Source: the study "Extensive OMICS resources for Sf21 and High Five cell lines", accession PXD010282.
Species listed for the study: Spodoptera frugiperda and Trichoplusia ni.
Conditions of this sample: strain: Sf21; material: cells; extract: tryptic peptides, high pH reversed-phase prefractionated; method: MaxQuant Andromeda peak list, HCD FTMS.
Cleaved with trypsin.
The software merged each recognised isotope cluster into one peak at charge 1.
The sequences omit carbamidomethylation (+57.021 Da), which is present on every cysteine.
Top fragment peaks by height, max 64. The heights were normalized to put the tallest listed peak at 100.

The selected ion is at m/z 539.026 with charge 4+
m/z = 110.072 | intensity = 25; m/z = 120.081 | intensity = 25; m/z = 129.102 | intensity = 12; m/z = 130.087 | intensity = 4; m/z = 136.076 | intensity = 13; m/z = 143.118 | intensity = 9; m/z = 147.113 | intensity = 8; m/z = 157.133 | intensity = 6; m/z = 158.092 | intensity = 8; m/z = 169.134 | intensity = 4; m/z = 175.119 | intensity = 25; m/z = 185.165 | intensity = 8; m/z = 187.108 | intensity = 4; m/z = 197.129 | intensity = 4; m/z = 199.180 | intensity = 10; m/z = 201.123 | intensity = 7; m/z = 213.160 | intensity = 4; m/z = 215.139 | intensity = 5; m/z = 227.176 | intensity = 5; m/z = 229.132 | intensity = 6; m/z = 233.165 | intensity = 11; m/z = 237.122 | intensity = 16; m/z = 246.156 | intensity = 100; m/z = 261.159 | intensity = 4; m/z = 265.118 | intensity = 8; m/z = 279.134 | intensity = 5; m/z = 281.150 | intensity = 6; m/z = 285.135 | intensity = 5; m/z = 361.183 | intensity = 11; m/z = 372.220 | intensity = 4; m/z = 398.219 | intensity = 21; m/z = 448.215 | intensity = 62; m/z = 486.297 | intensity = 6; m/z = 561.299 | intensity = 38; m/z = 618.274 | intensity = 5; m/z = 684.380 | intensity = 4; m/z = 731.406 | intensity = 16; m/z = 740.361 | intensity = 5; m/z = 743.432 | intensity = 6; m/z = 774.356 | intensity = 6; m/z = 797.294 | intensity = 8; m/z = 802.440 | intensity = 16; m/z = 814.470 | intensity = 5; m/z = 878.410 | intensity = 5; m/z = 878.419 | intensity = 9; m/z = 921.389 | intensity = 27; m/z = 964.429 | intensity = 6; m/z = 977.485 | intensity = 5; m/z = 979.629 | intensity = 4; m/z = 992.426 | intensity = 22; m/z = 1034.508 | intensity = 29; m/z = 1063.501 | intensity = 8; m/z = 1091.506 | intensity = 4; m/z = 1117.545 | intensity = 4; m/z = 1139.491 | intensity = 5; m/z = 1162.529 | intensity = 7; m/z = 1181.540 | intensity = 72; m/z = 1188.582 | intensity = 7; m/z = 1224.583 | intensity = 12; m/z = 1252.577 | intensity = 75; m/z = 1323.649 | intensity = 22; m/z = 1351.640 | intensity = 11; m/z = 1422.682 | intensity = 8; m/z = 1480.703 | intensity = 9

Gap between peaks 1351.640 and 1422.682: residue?
Between the peaks lies a gap of 71.042, matching alanine (A), for which the residue mass is 71.037.

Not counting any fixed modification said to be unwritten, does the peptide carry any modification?
Yes, specifically oxidation on M10.

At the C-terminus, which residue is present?
Arginine, i.e. R.

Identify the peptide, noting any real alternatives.
IFHVDEHVGM(+15.99)AVAGLISDAR - 0.99

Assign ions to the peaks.
246.156 -> y2; 1252.577 -> b11; 1181.540 -> b10; 448.215 -> y4; 561.299 -> y5; 1034.508 -> b9; 175.119 -> y1; 110.072 -> imm. H; 120.081 -> imm. F; 1323.649 -> a12; 398.219 -> b3; 731.406 -> y7; 802.440 -> y8; 1224.583 -> a11; 361.183 -> y3; 233.165 -> a2; 1351.640 -> b12; 199.180 -> int. LI-CO; 878.419 -> b7; 1422.682 -> b13; 158.092 -> y1-NH3; 201.123 -> int. IS; 1188.582 -> b11-CH4SO; 229.132 -> y2-NH3; 281.150 -> y5++; 740.361 -> b14++; 285.135 -> int. FH; 977.485 -> b8; 227.176 -> int. LI; 261.159 -> b2; 1117.545 -> b10-CH4SO

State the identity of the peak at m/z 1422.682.
Peak m/z 1422.682 -> b13: the first 13 residues (IFHVDEHVGMAVA), charge 1+.